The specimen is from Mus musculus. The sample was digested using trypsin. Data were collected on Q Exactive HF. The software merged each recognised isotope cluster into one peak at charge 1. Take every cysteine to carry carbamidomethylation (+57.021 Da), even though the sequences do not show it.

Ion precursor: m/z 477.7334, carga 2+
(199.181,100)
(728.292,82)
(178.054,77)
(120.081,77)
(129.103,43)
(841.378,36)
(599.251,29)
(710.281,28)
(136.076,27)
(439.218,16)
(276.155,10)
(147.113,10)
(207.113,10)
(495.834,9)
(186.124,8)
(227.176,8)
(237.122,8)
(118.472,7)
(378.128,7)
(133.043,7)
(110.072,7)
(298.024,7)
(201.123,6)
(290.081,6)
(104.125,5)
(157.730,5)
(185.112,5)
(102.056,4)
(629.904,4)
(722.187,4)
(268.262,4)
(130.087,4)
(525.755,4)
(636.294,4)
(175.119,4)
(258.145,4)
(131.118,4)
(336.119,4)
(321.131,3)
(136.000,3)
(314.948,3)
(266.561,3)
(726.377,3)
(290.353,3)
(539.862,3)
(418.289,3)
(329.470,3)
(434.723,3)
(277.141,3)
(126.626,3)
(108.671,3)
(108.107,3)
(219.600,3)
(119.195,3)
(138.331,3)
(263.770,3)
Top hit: IIECYEK (firm)
Modified residues: only the fixed ones; Chemical formula: C42H67N9O14S; Backbone bonds with an ion: 6 of 6; Residues whose order the peaks leave open: none
Explained peaks:
mz,ion
102.056,imm(E)
129.103,y1-18
130.087,y1-17
133.043,imm(C(cam))
136.076,imm(Y)
147.113,y1
199.181,a2
227.176,b2
258.145,y2-18
276.155,y2
290.081,int EC
439.218,y3
599.251,y4
710.281,y5-18
728.292,y5
841.378,y6